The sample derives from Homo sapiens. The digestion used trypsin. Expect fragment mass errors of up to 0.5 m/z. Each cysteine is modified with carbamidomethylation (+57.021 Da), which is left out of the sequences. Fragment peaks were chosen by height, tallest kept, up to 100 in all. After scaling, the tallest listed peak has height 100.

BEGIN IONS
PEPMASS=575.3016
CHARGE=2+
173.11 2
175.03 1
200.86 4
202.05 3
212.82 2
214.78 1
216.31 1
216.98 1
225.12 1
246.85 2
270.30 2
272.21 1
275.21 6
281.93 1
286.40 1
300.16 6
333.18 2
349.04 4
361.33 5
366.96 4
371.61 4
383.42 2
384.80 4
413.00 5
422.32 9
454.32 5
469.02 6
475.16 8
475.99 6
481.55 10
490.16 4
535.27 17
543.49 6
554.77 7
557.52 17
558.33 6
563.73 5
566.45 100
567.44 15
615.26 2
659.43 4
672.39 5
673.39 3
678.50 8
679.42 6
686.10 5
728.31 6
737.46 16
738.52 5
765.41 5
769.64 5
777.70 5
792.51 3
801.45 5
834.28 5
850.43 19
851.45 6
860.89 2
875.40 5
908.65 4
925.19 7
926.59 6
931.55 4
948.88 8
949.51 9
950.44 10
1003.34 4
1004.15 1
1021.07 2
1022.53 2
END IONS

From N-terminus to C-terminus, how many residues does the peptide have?
10 amino acid residues.

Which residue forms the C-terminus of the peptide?
Lysine, K.

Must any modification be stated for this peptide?
Yes, namely oxidation on W5 and oxidation on M7.

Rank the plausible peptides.
AEVLW(ox)LM(ox)GAK
Probability correct: 90%

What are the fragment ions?
275.21 y(3) +GAK, 422.32 y(4) +M(ox), 535.27 y(5) +L, 737.46 y(6) +W(ox), 850.43 y(7) +L, 949.51 y(8) +V, 300.16 b(3) +AEV, 728.31 b(6) +LW(ox)L, 875.40 b(7) +M(ox), 931.55 y(8)-H2O, 173.11 a(2), 566.45 p-H2O^2, 738.52 y(6) iso1, 851.45 y(7) iso1